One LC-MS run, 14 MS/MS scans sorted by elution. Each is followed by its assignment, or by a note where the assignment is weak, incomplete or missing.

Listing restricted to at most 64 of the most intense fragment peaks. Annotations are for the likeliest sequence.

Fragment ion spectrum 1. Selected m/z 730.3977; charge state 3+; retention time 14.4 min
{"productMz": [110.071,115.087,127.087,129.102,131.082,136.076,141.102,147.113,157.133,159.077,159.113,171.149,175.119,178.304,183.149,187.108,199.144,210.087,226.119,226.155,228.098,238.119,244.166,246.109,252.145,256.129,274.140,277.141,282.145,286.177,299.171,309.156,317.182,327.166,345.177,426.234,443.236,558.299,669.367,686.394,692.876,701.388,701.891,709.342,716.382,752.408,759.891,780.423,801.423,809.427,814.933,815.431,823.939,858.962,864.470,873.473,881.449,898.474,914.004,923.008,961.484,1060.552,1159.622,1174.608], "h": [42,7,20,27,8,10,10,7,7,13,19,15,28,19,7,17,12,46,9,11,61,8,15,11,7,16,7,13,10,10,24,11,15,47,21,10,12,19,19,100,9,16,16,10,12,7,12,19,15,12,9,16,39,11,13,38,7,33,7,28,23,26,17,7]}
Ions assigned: 147.113 is y1 +K | 244.166 is y2 +P | 686.394 is y6 | 801.423 is y7 +N[Deamidated] | 898.474 is y8 +P | 701.388 is y12^2 | 780.423 is y14^2 +GT | 823.939 is y15^2 +S | 873.473 is y16^2 +V | 923.008 is y17^2 +V | 159.077 is b2 +AS | 246.109 is b3 +S | 345.177 is b4 +V | 129.102 is y1-H2O | 226.155 is y2-H2O | 881.449 is y8-NH3 | 1174.608 is y10-NH3 | 692.876 is y12-NH3^2 | 814.933 is y15-H2O^2 | 815.431 is y15-NH3^2 | 864.470 is y16-H2O^2 | 914.004 is y17-H2O^2 | 228.098 is b3-H2O | 327.166 is b4-H2O | 426.234 is b5-H2O | 131.082 is a2 | 317.182 is a4 | 159.113 is SV-CO internal | 171.149 is VV-CO internal | 187.108 is SV internal | 199.144 is VV internal | 238.119 is GTP-H2O internal | 256.129 is GTP internal | 274.140 is SSV internal | 286.177 is SVV internal | 443.236 is GQTR internal | 716.382 is PIHRPN[Deamidated] internal | 110.071 is H immonium | 701.891 is y12^2 isotope
Suggested sequence: ASSVVVSGTPIHRPN[Deamidated]GQTRPK [very strong]

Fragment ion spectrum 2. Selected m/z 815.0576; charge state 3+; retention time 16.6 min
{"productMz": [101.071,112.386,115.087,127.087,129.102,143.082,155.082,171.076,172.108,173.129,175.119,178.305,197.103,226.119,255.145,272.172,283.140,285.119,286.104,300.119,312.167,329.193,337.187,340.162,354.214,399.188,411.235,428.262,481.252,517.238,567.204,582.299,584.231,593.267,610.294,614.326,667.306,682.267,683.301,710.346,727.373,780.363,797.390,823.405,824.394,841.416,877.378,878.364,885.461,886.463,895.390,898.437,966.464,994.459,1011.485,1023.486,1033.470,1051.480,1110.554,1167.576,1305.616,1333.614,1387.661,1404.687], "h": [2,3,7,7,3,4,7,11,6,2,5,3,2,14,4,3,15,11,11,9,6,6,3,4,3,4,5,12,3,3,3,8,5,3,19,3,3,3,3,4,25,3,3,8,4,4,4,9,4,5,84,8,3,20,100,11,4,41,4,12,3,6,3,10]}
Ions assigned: 175.119 is y1 +R | 272.172 is y2 +P | 329.193 is y3 +G | 428.262 is y4 +V | 614.326 is y6 +GE | 727.373 is y7 +P[Oxidation] | 841.416 is y8 +N | 898.437 is y9 +G | 1011.485 is y10 +P[Oxidation] | 1110.554 is y11 +V | 1167.576 is y12 +G | 481.252 is b5 | 610.294 is b6 +E | 780.363 is b8 +P[Oxidation]G | 895.390 is b9 +D | 994.459 is b10 +V | 1051.480 is b11 +G | 1333.614 is b14 +PQG | 667.306 is b14^2 | 255.145 is y2-NH3 | 312.167 is y3-NH3 | 411.235 is y4-NH3 | 710.346 is y7-NH3 | 823.405 is y8-H2O | 824.394 is y8-NH3 | 197.103 is b2-NH3 | 593.267 is b6-NH3 | 877.378 is b9-H2O | 878.364 is b9-NH3 | 1033.470 is b11-H2O | 517.238 is b11-H2O^2 | 582.299 is a6 | 966.464 is a10 | 1023.486 is a11 | 1305.616 is a14 | 127.087 is GP-CO internal | 143.082 is P[Oxidation]G-CO internal | 155.082 is GP internal | 171.076 is P[Oxidation]G internal | 226.119 is PQ internal | 283.140 is GPQ internal | 285.119 is P[Oxidation]GN internal | 286.104 is P[Oxidation]GD internal | 300.119 is P[Oxidation]GE internal | 340.162 is GPQG internal | 399.188 is P[Oxidation]GEV internal | 584.231 is P[Oxidation]GNP[Oxidation]GE internal | 101.071 is Q immonium
Suggested sequence: RGPP[Oxidation]GEP[Oxidation]GDVGPQGVP[Oxidation]GNP[Oxidation]GEVGPR [moderate]

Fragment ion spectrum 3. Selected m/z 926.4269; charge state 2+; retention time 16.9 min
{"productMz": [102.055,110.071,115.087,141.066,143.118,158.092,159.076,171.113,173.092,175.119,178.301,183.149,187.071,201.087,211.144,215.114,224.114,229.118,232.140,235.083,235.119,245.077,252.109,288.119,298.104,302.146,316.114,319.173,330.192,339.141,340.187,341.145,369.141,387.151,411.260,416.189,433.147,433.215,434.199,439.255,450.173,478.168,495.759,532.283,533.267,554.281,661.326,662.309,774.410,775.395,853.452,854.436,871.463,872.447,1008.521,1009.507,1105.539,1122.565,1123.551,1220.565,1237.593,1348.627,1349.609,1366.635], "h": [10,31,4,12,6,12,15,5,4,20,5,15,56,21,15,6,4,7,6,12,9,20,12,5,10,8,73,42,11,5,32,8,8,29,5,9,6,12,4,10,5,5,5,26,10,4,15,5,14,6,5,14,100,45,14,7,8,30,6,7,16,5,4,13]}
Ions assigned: 175.119 is y1 +R | 232.140 is y2 +G | 319.173 is y3 +S | 433.215 is y4 +N | 532.283 is y5 +V | 661.326 is y6 +E | 774.410 is y7 +L | 871.463 is y8 +P | 1008.521 is y9 +H | 1122.565 is y10 +N | 1237.593 is y11 +N[Deamidated] | 1366.635 is y12 +E | 187.071 is b2 +AD | 316.114 is b3 +E | 387.151 is b4 +A | 158.092 is y1-NH3 | 215.114 is y2-NH3 | 302.146 is y3-NH3 | 416.189 is y4-NH3 | 853.452 is y8-H2O | 854.436 is y8-NH3 | 495.759 is y9-H2O^2 | 1105.539 is y10-NH3 | 1220.565 is y11-NH3 | 1348.627 is y12-H2O | 1349.609 is y12-NH3 | 298.104 is b3-H2O | 369.141 is b4-H2O | 159.076 is a2 | 288.119 is a3 | 143.118 is AV-CO internal | 171.113 is AV internal | 173.092 is EA-CO internal | 183.149 is PL-CO internal | 201.087 is EA internal | 211.144 is PL internal | 224.114 is NH-CO internal | 229.118 is VE internal | 235.119 is HP internal | 245.077 is DE internal | 252.109 is NH internal | 340.187 is PLE internal | 439.255 is PLEV internal | 102.055 is E immonium | 110.071 is H immonium
Suggested sequence: ADEAVEN[Deamidated]NHPLEVNSGR [moderate] / ADEAVENN[Deamidated]HPLEVNSGR [very weak]
The fragments leave the site open.

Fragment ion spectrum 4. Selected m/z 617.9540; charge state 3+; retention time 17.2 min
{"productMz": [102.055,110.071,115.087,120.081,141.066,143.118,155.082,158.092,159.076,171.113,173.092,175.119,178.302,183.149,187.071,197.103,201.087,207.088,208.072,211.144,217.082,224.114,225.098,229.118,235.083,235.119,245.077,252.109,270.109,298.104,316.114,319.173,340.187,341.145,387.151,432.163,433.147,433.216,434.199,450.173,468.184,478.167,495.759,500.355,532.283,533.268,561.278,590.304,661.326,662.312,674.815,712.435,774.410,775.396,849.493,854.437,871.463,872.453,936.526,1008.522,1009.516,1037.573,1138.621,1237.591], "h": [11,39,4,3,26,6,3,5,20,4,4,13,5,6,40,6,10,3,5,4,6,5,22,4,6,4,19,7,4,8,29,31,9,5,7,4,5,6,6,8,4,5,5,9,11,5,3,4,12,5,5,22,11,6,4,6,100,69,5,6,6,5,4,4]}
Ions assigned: 175.119 is y1 +R | 319.173 is y3 +SG | 433.216 is y4 +N | 532.283 is y5 +V | 661.326 is y6 +E | 774.410 is y7 +L | 871.463 is y8 +P | 1008.522 is y9 +H | 1237.591 is y11 +N[Deamidated]N | 187.071 is b2 +AD | 316.114 is b3 +E | 387.151 is b4 +A | 158.092 is y1-NH3 | 854.437 is y8-NH3 | 495.759 is y9-H2O^2 | 674.815 is y12-H2O^2 | 298.104 is b3-H2O | 159.076 is a2 | 143.118 is AV-CO internal | 171.113 is AV internal | 173.092 is EA-CO internal | 183.149 is PL-CO internal | 201.087 is EA internal | 211.144 is PL internal | 217.082 is DE-CO internal | 224.114 is NH-CO internal | 229.118 is VE internal | 235.119 is HP internal | 245.077 is DE internal | 252.109 is NH internal | 340.187 is PLE internal | 102.055 is E immonium | 110.071 is H immonium
Suggested sequence: ADEAVEN[Deamidated]NHPLEVNSGR [weak] / ADEAVENN[Deamidated]HPLEVNSGR [very weak] / ADEAVENNHPLEVN[Deamidated]SGR [very weak]
The fragments leave the site open.

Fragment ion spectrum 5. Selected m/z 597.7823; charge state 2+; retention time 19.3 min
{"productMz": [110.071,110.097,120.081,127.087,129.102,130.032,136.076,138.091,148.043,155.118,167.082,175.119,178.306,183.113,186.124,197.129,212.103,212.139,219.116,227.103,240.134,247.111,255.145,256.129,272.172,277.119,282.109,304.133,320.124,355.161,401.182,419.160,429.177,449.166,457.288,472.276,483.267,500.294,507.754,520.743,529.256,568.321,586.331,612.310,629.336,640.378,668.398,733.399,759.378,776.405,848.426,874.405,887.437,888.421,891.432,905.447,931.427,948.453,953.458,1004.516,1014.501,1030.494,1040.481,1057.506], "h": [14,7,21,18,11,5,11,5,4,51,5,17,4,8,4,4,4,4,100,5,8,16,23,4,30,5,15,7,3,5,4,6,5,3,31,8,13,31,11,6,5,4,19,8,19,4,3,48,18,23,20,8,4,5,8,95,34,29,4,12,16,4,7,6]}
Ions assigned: 175.119 is y1 +R | 272.172 is y2 +P | 500.294 is y4 +GK[Carbamyl] | 629.336 is y5 +E | 776.405 is y6 +F | 891.432 is y7 +D | 948.453 is y8 +G | 247.111 is b2 +M[Oxidation]V | 304.133 is b3 +G | 419.160 is b4 +D | 255.145 is y2-NH3 | 483.267 is y4-NH3 | 612.310 is y5-NH3 | 759.378 is y6-NH3 | 874.405 is y7-NH3 | 931.427 is y8-NH3 | 1030.494 is y9-NH3 | 183.113 is b2-CH4SO | 240.134 is b3-CH4SO | 355.161 is b4-CH4SO | 219.116 is a2 | 277.119 is FE internal | 320.124 is GDF internal | 449.166 is GDFE internal | 120.081 is F immonium
Suggested sequence: M[Oxidation]VGDFEGK[Carbamyl]PR [strong]

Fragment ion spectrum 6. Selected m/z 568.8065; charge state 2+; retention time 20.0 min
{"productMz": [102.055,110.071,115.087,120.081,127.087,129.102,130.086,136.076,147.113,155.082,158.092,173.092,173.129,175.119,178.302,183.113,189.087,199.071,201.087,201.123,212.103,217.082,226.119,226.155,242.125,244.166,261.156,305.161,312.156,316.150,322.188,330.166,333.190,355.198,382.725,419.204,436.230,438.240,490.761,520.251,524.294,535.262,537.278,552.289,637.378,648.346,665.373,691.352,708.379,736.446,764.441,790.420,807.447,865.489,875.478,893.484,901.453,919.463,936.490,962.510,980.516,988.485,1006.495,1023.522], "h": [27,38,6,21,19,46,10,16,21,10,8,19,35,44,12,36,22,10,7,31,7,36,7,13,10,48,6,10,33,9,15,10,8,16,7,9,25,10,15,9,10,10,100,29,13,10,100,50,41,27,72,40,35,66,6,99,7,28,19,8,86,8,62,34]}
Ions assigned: 175.119 is y1 +R | 322.188 is y2 +F | 436.230 is y3 +N | 537.278 is y4 +T | 708.379 is y5 +K[Carbamyl] | 807.447 is y6 +V | 936.490 is y7 +E | 1023.522 is y8 +S | 201.123 is b2 +IS | 330.166 is b3 +E | 158.092 is y1-NH3 | 305.161 is y2-NH3 | 419.204 is y3-NH3 | 520.251 is y4-NH3 | 691.352 is y5-NH3 | 790.420 is y6-NH3 | 919.463 is y7-NH3 | 1006.495 is y8-NH3 | 183.113 is b2-H2O | 312.156 is b3-H2O | 173.129 is a2 | 189.087 is SE-CO internal | 199.071 is SE-H2O internal | 217.082 is SE internal | 316.150 is SEV internal | 102.055 is E immonium | 120.081 is F immonium
Suggested sequence: ISEVK[Carbamyl]TNFR [moderate] / [Carbamyl]-ISEVKTNFR [very weak]
The fragments leave the site open.

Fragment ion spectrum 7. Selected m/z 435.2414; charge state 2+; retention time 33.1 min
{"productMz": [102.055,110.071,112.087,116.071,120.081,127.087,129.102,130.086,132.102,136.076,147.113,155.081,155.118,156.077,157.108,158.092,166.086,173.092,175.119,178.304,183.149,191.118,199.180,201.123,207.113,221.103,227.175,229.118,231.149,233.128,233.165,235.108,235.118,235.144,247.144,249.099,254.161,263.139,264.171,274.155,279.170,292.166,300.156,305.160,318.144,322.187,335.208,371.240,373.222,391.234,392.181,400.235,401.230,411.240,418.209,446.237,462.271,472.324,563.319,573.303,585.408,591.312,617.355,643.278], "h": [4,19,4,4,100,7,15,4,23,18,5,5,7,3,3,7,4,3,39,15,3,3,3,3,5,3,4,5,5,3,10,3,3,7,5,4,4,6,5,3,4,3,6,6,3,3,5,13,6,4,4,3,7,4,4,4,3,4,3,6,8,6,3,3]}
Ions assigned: 132.102 is y1 +L | 279.170 is y2 +F | 292.166 is b2 +KY | 391.234 is b3 +V | 591.312 is b5 +EA | 274.155 is b2-H2O | 373.222 is b3-H2O | 573.303 is b5-H2O | 264.171 is a2 | 563.319 is a5 | 300.156 is VEA internal | 392.181 is YVE internal | 102.055 is E immonium | 120.081 is F immonium | 136.076 is Y immonium
Suggested sequence: KYVEAFL [very weak]

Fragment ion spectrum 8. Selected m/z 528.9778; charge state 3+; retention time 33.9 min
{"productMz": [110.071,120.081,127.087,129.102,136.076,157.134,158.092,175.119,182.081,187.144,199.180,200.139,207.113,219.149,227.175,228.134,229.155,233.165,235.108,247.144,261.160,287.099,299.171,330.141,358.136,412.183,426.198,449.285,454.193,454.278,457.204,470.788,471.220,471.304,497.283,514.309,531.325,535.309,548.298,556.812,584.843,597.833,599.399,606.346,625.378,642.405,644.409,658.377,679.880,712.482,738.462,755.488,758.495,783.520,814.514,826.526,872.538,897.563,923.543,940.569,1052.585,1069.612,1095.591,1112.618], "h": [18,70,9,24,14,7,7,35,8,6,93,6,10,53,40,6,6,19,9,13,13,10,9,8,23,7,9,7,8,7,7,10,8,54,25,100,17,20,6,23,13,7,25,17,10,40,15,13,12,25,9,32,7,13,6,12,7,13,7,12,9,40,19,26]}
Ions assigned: 175.119 is y1 +R | 514.309 is y4 +PAK[Carbamyl] | 642.405 is y5 +K | 755.488 is y6 +L | 826.526 is y7 +A | 940.569 is y8 +N | 470.788 is y8^2 | 1112.618 is y10 +GD | 556.812 is y10^2 | 606.346 is y11^2 +V | 679.880 is y12^2 +F | 227.175 is b2 +IL | 584.843 is b11^2 | 158.092 is y1-NH3 | 497.283 is y4-NH3 | 625.378 is y5-NH3 | 738.462 is y6-NH3 | 923.543 is y8-NH3 | 1095.591 is y10-NH3 | 548.298 is y10-NH3^2 | 597.833 is y11-NH3^2 | 199.180 is a2 | 219.149 is FV-CO internal | 233.165 is LF-CO internal | 247.144 is FV internal | 261.160 is LF internal | 287.099 is GDN internal | 299.171 is NAL internal | 358.136 is GDNA internal | 120.081 is F immonium
Suggested sequence: ILFVGDNALKPAK[Carbamyl]R [weak] / ILFVGDNALK[Carbamyl]PAKR [very weak]
The fragments leave the site open.

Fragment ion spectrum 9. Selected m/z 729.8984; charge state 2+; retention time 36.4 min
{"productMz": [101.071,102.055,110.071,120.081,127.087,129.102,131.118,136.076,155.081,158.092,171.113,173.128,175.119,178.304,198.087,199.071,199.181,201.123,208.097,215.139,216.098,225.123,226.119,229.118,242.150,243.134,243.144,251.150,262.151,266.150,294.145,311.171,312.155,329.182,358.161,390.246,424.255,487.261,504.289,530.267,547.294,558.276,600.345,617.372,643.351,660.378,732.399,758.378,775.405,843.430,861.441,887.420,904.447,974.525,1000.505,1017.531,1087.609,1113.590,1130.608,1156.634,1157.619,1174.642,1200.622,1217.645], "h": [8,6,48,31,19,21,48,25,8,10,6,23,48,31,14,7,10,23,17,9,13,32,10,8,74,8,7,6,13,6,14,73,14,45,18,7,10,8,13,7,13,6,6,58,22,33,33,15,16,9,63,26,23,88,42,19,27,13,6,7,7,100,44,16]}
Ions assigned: -
Suggested sequence: unidentified

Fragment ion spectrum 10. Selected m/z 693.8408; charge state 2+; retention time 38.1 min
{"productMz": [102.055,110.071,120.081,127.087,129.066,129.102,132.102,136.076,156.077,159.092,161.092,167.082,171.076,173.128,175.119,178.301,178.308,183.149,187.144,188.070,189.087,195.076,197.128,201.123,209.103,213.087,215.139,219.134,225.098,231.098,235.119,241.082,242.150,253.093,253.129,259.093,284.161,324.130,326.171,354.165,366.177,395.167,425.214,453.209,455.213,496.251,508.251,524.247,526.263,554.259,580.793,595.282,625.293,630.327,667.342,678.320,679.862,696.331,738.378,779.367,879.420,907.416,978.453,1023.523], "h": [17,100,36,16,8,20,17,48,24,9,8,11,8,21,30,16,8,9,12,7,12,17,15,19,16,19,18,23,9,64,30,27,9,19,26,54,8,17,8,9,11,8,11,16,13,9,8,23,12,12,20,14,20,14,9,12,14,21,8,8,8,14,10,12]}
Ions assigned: 132.102 is y1 +L | 219.134 is y2 +S | 508.251 is y10^2 | 259.093 is b2 +EE | 201.123 is y2-H2O | 696.331 is y7-H2O | 241.082 is b2-H2O | 354.165 is b3-H2O | 455.213 is b4-H2O | 907.416 is b8-H2O | 978.453 is b9-H2O | 102.055 is a1 | 231.098 is a2 | 324.130 is DHA internal | 366.177 is LDH internal | 395.167 is DHAA internal | 453.209 is SLDH internal | 110.071 is H immonium
Suggested sequence: EELTSLDHAATSL [moderate]

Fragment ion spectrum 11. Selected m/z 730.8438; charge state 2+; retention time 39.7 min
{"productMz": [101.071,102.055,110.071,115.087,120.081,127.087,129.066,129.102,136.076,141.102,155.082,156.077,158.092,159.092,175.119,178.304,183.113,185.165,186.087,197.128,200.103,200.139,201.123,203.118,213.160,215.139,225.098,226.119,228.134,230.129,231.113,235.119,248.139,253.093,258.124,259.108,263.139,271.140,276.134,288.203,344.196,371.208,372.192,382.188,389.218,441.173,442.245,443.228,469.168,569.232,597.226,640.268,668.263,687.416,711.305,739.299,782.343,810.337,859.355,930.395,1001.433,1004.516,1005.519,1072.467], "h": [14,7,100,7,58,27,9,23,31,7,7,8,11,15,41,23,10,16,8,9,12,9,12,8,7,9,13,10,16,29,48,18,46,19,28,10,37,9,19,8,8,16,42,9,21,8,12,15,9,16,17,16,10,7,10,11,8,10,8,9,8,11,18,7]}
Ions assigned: 263.139 is y2 +PF | 859.355 is y8 | 930.395 is y9 +A | 1001.433 is y10 +A | 1072.467 is y11 +A | 276.134 is b2 +QF | 389.218 is b3 +L | 382.188 is y3-H2O | 258.124 is b2-H2O | 259.108 is b2-NH3 | 371.208 is b3-H2O | 372.192 is b3-NH3 | 442.245 is b4-H2O | 443.228 is b4-NH3 | 101.071 is a1 | 248.139 is a2 | 129.066 is AG internal | 200.103 is AAG internal | 225.098 is DH-CO internal | 235.119 is HP internal | 253.093 is DH internal | 271.140 is AAAG internal | 469.168 is TDDH internal | 110.071 is H immonium | 120.081 is F immonium
Suggested sequence: QFLAAAGATDDHPF [strong]

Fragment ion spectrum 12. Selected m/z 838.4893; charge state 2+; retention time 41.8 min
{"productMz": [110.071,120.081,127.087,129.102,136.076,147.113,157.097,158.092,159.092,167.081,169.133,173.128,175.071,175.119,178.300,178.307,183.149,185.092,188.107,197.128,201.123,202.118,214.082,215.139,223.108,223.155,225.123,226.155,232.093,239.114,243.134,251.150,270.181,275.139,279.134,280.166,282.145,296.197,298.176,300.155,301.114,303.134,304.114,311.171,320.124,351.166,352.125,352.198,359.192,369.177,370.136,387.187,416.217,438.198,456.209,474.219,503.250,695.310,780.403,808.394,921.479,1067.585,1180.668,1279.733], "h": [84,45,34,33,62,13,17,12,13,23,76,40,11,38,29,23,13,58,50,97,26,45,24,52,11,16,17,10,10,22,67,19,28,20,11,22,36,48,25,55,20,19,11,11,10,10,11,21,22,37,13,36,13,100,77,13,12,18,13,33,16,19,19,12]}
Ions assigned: 147.113 is y1 +K | 1067.585 is y10 | 1180.668 is y11 +L | 1279.733 is y12 +V | 201.123 is b2 +SL | 298.176 is b3 +P | 129.102 is y1-H2O | 280.166 is b3-H2O | 173.128 is a2 | 270.181 is a3 | 110.071 is H immonium
Suggested sequence: SLPVVLGENGVTHIIK [moderate]

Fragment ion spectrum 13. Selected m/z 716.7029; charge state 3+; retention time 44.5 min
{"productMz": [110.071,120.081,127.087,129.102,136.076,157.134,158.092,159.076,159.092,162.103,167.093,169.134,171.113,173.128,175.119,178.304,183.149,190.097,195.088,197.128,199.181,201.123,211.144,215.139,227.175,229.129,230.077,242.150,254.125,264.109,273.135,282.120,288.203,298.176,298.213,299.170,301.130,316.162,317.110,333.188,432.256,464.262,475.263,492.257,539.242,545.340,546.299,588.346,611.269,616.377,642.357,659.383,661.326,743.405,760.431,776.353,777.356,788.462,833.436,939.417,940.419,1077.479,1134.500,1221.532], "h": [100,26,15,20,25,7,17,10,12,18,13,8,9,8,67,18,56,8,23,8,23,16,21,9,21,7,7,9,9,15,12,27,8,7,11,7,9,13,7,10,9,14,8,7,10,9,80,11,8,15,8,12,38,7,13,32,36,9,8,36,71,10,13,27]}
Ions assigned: 175.119 is y1 +R | 475.263 is y3 +K[Carbamyl]E | 588.346 is y4 +L | 659.383 is y5 +A | 760.431 is y6 +T | 227.175 is b2 +LL | 298.213 is b3 +A | 158.092 is y1-NH3 | 229.129 is y3-H2O^2 | 642.357 is y5-NH3 | 743.405 is y6-NH3 | 199.181 is a2
Suggested sequence: LLALNM[Oxidation]ETVSNDATALK[Carbamyl]ER [very weak]

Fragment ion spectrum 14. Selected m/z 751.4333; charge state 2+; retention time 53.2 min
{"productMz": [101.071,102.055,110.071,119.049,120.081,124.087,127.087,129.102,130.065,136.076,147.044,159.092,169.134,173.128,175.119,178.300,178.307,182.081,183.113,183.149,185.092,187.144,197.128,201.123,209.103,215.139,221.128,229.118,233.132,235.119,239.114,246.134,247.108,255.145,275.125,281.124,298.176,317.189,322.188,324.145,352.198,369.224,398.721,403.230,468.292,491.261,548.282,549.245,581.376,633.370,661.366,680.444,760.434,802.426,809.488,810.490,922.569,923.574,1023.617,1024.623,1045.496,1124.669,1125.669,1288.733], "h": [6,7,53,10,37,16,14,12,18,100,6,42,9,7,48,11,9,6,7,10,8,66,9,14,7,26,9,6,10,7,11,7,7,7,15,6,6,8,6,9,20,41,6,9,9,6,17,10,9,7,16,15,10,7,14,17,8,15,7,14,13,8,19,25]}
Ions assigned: 175.119 is y1 +R | 369.224 is y3 +PP | 468.292 is y4 +V | 581.376 is y5 +L | 680.444 is y6 +V | 809.488 is y7 +E | 922.569 is y8 +I | 1023.617 is y9 +T | 1124.669 is y10 +T | 215.139 is b2 +TI | 255.145 is y2-NH3 | 352.198 is y3-NH3 | 197.128 is b2-H2O | 187.144 is a2 | 102.055 is E immonium | 136.076 is Y immonium
Suggested sequence: TIYTTIEVLVPPR [very strong]

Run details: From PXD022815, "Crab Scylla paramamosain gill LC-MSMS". The origin of the sample is Scylla paramamosain. For digestion, trypsin was used. Spectra were acquired by HCD fragmentation; the instrument was Orbitrap Fusion Lumos.